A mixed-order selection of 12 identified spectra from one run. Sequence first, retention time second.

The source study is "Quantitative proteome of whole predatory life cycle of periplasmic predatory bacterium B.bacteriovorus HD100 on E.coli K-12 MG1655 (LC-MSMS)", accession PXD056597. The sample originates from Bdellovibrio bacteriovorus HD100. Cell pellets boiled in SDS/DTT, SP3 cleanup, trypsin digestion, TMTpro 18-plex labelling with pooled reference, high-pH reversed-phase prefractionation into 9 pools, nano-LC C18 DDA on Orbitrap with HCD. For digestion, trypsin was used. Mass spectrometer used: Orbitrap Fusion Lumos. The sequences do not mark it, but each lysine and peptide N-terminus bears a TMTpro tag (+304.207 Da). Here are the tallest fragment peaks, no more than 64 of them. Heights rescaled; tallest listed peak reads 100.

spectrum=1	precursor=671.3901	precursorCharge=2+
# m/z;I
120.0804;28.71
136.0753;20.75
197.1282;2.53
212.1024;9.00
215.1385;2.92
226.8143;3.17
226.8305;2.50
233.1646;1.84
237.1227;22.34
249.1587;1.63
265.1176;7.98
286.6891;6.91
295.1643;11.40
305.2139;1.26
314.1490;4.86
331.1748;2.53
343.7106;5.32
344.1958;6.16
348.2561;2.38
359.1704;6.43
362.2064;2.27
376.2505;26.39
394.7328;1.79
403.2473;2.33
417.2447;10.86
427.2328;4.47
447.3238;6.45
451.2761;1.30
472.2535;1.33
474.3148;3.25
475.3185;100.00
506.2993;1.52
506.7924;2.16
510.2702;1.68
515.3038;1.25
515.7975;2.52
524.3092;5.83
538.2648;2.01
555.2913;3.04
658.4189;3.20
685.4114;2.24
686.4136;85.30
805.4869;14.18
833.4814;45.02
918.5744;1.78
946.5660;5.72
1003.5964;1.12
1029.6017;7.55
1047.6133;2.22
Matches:
1. AVPNFITYI 99%
Assignments: [(120.0804, "immonium F"), (136.0753, "immonium Y"), (197.1282, "int(VP)"), (212.1024, "int(PN)"), (215.1385, "int(IT)"), (237.1227, "int(TY-CO)"), (265.1176, "int(TY)"), (295.1643, "y2"), (305.2139, "whole tag"), (344.1958, "int(FIT-H2O)"), (348.2561, "a1"), (359.1704, "int(PNF)"), (362.2064, "int(FIT)"), (376.2505, "b1"), (447.3238, "a2"), (472.2535, "int(PNFI)"), (475.3185, "b2"), (658.4189, "a4"), (686.4136, "b4"), (805.4869, "a5"), (833.4814, "b5"), (918.5744, "a6"), (946.5660, "b6"), (1029.6017, "b7-H2O"), (1047.6133, "b7")]
tR = 91.4 min

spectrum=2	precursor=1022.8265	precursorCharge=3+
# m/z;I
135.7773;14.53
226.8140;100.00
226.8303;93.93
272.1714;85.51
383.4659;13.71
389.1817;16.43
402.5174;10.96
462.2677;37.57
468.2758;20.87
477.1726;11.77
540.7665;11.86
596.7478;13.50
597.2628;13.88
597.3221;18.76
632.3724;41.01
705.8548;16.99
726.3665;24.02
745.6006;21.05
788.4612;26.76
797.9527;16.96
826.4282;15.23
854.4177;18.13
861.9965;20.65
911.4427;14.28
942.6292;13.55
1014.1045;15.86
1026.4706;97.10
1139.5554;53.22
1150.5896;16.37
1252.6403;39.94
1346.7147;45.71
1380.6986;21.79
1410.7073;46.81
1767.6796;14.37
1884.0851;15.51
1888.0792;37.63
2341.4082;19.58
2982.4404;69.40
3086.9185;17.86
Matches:
1. YEEQGDLIQM(+15.99)EPYQSM(+15.99)GVGISVTR 99%
Assignments: [(389.1817, "int(PYQ)"), (462.2677, "y4"), (468.2758, "b1"), (597.3221, "b2"), (632.3724, "y6"), (705.8548, "y13++"), (726.3665, "b3"), (788.4612, "y8"), (826.4282, "a4"), (854.4177, "b4"), (911.4427, "b5"), (1026.4706, "b6"), (1139.5554, "b7"), (1150.5896, "y11"), (1252.6403, "b8"), (1346.7147, "y13-CH4SO"), (1380.6986, "b9"), (1410.7073, "y13")]
tR = 67.5 min

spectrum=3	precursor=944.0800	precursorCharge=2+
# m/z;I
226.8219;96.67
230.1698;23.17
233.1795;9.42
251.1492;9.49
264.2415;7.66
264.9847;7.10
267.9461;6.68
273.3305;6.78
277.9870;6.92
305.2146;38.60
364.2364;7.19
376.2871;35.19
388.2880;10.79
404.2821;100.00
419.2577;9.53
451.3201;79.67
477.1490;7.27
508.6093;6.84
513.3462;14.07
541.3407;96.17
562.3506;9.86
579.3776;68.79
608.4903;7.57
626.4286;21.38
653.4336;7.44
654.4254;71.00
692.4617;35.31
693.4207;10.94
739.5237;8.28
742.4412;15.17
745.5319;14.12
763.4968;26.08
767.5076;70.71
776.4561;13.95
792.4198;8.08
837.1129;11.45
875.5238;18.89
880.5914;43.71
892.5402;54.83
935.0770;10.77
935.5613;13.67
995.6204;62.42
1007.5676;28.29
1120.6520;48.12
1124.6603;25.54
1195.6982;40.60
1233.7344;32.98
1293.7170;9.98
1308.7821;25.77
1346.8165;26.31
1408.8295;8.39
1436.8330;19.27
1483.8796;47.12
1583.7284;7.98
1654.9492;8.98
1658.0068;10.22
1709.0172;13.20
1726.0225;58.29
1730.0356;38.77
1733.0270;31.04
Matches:
1. VHLLLDEALQK 99%
Assignments: [(251.1492, "int(HL)"), (305.2146, "whole tag"), (364.2364, "int(HLL)"), (376.2871, "a1"), (404.2821, "b1"), (451.3201, "y1"), (513.3462, "a2"), (541.3407, "b2"), (562.3506, "y2-NH3"), (579.3776, "y2"), (626.4286, "a3"), (654.4254, "b3"), (692.4617, "y3"), (742.4412, "y10++"), (763.4968, "y4"), (767.5076, "b4"), (880.5914, "b5"), (892.5402, "y5"), (935.0770, "precursor-H2O++"), (935.5613, "precursor-NH3++"), (995.6204, "b6"), (1007.5676, "y6"), (1120.6520, "y7"), (1124.6603, "b7"), (1195.6982, "b8"), (1233.7344, "y8"), (1308.7821, "b9"), (1346.8165, "y9"), (1436.8330, "b10"), (1483.8796, "y10")]
tR = 80.8 min

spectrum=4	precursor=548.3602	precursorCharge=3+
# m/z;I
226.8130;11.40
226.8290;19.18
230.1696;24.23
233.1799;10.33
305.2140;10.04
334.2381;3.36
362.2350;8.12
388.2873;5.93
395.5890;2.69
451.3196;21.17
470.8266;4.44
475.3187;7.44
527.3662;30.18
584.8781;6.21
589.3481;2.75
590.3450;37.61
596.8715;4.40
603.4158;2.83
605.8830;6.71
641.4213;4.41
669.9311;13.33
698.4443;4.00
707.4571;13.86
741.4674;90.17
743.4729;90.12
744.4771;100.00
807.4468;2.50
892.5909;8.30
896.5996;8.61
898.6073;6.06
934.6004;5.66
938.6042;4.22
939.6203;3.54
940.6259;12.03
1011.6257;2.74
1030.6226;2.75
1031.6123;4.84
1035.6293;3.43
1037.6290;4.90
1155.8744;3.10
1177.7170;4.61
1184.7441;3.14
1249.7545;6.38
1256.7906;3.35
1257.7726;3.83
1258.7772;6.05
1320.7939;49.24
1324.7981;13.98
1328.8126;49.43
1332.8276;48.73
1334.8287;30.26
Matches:
1. GLDLGKK 98%
Assignments: [(305.2140, "whole tag"), (334.2381, "a1"), (362.2350, "b1"), (451.3196, "y1"), (470.8266, "y3++"), (475.3187, "b2"), (527.3662, "y4++"), (584.8781, "y5++"), (590.3450, "b3"), (641.4213, "y6++")]
tR = 56.8 min

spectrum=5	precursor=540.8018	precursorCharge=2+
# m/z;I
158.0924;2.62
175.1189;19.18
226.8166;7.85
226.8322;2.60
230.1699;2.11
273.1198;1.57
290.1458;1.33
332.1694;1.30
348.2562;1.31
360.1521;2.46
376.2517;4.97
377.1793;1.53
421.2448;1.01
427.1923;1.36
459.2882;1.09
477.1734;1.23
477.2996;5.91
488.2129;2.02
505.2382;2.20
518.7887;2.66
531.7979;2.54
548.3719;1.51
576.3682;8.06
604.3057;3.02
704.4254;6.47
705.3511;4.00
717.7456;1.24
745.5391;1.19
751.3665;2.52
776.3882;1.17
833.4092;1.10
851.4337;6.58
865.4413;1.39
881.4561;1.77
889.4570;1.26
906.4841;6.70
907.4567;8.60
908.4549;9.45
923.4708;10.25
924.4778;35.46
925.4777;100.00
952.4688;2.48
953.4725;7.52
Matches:
1. ATVQSDR 99%
Assignments: [(158.0924, "y1-NH3"), (175.1189, "y1"), (273.1198, "y2-NH3"), (290.1458, "y2"), (348.2562, "a1"), (360.1521, "y3-NH3"), (376.2517, "b1"), (377.1793, "y3"), (459.2882, "b2-H2O"), (477.2996, "b2"), (488.2129, "y4-NH3"), (505.2382, "y4"), (531.7979, "precursor-H2O++"), (548.3719, "a3"), (576.3682, "b3"), (604.3057, "y5"), (704.4254, "b4"), (705.3511, "y6"), (889.4570, "b6-NH3"), (906.4841, "b6")]
tR = 24.3 min

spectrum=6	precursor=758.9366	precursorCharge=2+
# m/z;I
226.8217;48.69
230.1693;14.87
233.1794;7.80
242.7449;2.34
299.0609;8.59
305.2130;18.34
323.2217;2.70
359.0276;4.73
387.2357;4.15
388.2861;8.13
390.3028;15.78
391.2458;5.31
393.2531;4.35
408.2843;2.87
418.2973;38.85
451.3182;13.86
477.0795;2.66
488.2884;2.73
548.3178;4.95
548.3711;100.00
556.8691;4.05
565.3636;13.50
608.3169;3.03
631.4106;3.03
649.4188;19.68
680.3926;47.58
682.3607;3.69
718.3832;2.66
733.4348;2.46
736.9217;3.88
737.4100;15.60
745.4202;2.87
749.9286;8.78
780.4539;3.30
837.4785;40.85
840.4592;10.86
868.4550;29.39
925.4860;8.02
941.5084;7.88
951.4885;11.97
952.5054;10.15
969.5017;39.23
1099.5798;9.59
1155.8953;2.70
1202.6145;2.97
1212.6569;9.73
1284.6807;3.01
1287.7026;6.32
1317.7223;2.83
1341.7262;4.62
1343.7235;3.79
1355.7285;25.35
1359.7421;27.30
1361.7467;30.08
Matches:
1. LFDGMTPK 99%
Assignments: [(305.2130, "whole tag"), (390.3028, "a1"), (418.2973, "b1"), (451.3182, "y1"), (548.3711, "y2"), (565.3636, "b2"), (631.4106, "y3-H2O"), (649.4188, "y3"), (680.3926, "b3"), (737.4100, "b4"), (749.9286, "precursor-H2O++"), (780.4539, "y4"), (837.4785, "y5"), (840.4592, "a5"), (868.4550, "b5"), (941.5084, "a6"), (951.4885, "b6-H2O"), (952.5054, "y6"), (969.5017, "b6"), (1099.5798, "y7")]
tR = 74.2 min

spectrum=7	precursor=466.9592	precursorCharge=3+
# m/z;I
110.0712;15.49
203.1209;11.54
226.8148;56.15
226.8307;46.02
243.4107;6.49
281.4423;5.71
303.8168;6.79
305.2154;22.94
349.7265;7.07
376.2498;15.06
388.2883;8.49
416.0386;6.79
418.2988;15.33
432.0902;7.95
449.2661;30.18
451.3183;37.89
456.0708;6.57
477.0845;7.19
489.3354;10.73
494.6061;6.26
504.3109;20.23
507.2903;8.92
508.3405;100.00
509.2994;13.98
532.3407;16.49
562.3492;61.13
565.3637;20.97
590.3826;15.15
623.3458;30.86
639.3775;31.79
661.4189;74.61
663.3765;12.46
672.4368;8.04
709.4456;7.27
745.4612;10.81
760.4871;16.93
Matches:
1. SGIVVMGK 99%
Assignments: [(305.2154, "whole tag"), (449.2661, "b2"), (451.3183, "y1"), (504.3109, "y7++"), (508.3405, "y2"), (562.3492, "b3"), (639.3775, "y3"), (661.4189, "b4"), (760.4871, "b5")]
tR = 62.5 min

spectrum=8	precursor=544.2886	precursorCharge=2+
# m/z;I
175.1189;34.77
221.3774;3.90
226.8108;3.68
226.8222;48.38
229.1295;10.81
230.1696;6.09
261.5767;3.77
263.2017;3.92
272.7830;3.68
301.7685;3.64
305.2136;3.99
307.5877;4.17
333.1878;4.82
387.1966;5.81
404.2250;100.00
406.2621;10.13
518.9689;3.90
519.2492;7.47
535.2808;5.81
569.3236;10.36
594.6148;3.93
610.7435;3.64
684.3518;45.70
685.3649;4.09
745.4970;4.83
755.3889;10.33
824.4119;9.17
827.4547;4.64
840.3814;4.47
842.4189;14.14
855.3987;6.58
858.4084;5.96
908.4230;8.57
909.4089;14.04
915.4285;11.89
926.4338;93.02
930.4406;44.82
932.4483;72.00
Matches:
1. TYDASAR 99%
Assignments: [(175.1189, "y1"), (229.1295, "y2-NH3"), (305.2136, "whole tag"), (333.1878, "y3"), (387.1966, "y4-NH3"), (404.2250, "y4"), (406.2621, "b1"), (519.2492, "y5"), (535.2808, "precursor-H2O++"), (569.3236, "b2"), (684.3518, "b3"), (755.3889, "b4"), (824.4119, "b5-H2O"), (842.4189, "b5")]
tR = 28.4 min

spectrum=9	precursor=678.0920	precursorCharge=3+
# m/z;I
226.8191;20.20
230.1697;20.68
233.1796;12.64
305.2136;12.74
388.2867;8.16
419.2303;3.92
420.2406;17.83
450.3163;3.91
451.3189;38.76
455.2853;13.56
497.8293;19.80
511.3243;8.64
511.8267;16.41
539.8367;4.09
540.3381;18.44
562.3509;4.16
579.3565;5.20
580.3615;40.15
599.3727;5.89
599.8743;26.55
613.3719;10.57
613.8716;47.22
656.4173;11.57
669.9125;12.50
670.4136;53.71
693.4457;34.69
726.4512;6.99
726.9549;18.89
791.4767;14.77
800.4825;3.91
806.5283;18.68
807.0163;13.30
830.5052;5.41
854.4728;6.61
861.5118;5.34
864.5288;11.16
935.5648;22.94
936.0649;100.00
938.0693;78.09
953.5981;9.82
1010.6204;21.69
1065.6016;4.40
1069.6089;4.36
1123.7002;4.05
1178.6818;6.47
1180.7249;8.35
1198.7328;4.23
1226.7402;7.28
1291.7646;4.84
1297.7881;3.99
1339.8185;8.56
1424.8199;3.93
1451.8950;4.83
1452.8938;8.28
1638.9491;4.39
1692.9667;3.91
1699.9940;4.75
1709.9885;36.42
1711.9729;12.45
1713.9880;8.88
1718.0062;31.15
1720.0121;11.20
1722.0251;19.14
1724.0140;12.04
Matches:
1. DKGIGFLIEK 99%
Assignments: [(305.2136, "whole tag"), (420.2406, "b1"), (451.3189, "y1"), (455.2853, "b3++"), (511.8267, "b4++"), (540.3381, "b5++"), (562.3509, "y7++"), (580.3615, "y2"), (613.8716, "b6++"), (670.4136, "b7++"), (693.4457, "y3"), (726.9549, "b8++"), (791.4767, "b9++"), (806.5283, "y4"), (807.0163, "y9++"), (953.5981, "y5"), (1010.6204, "y6"), (1123.7002, "y7"), (1180.7249, "y8"), (1226.7402, "b6"), (1339.8185, "b7"), (1452.8938, "b8")]
tR = 77.0 min

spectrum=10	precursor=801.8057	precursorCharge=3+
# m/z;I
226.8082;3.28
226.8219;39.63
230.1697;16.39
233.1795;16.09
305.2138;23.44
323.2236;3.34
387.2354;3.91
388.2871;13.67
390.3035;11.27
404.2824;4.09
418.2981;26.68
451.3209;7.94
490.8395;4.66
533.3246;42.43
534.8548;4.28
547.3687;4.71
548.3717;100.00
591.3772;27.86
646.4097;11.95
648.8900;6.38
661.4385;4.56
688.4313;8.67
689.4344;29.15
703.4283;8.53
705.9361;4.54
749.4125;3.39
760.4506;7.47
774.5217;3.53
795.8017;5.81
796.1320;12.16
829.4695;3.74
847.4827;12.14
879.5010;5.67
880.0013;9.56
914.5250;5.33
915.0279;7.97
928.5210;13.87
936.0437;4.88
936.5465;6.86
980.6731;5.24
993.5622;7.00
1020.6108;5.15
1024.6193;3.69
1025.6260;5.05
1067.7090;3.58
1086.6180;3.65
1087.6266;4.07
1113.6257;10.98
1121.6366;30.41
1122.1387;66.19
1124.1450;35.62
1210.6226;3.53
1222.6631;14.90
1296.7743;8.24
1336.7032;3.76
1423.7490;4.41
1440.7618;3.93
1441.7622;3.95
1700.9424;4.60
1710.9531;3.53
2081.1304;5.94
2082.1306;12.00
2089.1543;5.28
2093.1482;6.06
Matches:
1. IDLGGSFIDNSKPK 99%
Assignments: [(305.2138, "whole tag"), (390.3035, "a1"), (418.2981, "b1"), (451.3209, "y1"), (490.8395, "y3++"), (533.3246, "b2"), (548.3717, "y2"), (591.3772, "y5++"), (646.4097, "b3"), (648.8900, "y6++"), (703.4283, "b4"), (749.4125, "int(DNSK)"), (760.4506, "b5"), (795.8017, "precursor-H2O+++"), (796.1320, "precursor-NH3+++"), (829.4695, "b6-H2O"), (847.4827, "b6"), (879.5010, "y11++"), (880.0013, "y11++ isotope"), (928.5210, "b12++"), (936.0437, "y12++"), (936.5465, "y12++ isotope"), (980.6731, "y3"), (993.5622, "y13++"), (1067.7090, "y4"), (1222.6631, "b9"), (1296.7743, "y6"), (1336.7032, "b10"), (1423.7490, "b11")]
tR = 73.5 min

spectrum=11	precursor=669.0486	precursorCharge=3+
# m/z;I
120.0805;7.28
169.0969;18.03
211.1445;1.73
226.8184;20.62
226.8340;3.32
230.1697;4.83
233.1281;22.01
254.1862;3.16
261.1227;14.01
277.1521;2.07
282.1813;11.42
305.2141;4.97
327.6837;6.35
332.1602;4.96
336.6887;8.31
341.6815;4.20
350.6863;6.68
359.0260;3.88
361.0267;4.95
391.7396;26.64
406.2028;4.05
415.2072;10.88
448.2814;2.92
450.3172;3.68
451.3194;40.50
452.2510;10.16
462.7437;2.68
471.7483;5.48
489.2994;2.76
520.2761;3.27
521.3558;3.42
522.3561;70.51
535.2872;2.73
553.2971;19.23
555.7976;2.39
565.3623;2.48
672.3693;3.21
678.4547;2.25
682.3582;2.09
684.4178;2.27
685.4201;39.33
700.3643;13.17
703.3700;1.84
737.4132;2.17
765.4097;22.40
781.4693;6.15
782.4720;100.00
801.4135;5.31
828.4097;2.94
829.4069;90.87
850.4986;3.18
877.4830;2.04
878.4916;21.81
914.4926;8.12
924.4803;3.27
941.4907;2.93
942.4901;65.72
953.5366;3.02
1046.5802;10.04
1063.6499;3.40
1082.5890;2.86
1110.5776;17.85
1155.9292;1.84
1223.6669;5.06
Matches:
1. M(+15.99)TFELPALPYAK 99%
Assignments: [(120.0805, "immonium F"), (169.0969, "int(PA)"), (211.1445, "int(LP)"), (233.1281, "int(PY-CO)"), (261.1227, "int(PY)"), (282.1813, "int(LPA)"), (305.2141, "whole tag"), (332.1602, "int(PYA)"), (391.7396, "y4++"), (448.2814, "y5++"), (451.3194, "y1"), (452.2510, "b1"), (489.2994, "b2-CH4SO"), (522.3561, "y2"), (535.2872, "b2-H2O"), (553.2971, "b2"), (672.3693, "a3"), (682.3582, "b3-H2O"), (685.4201, "y3"), (700.3643, "b3"), (765.4097, "b4-CH4SO"), (782.4720, "y4"), (801.4135, "a4"), (829.4069, "b4"), (878.4916, "b5-CH4SO"), (914.4926, "a5"), (924.4803, "b5-H2O"), (942.4901, "b5"), (1046.5802, "b7-CH4SO"), (1063.6499, "y7"), (1082.5890, "a7"), (1110.5776, "b7"), (1223.6669, "b8")]
tR = 84.5 min

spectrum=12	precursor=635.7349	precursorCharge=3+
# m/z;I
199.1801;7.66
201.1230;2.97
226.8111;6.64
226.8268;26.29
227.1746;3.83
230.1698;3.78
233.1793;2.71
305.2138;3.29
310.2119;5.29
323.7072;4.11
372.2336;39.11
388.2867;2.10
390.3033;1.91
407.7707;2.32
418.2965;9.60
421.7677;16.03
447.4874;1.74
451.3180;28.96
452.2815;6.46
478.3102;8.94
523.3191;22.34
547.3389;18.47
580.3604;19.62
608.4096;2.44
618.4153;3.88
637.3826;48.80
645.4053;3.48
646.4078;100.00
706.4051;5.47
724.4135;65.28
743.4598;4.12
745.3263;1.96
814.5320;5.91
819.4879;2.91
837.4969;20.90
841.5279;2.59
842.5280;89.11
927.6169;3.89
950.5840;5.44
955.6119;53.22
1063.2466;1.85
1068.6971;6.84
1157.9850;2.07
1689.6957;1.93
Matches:
1. IEVPVLIISGEK 99%
Assignments: [(199.1801, "int(LI-CO)"), (201.1230, "int(IS)"), (227.1746, "int(LI)"), (305.2138, "whole tag"), (310.2119, "int(PVL)"), (390.3033, "a1"), (418.2965, "b1"), (451.3180, "y1"), (547.3389, "b2"), (580.3604, "y2"), (618.4153, "a3"), (637.3826, "y3"), (646.4078, "b3"), (706.4051, "y4-H2O"), (724.4135, "y4"), (743.4598, "b4"), (814.5320, "a5"), (819.4879, "y5-H2O"), (837.4969, "y5"), (842.5280, "b5"), (927.6169, "a6"), (950.5840, "y6"), (955.6119, "b6"), (1068.6971, "b7")]
tR = 88.6 min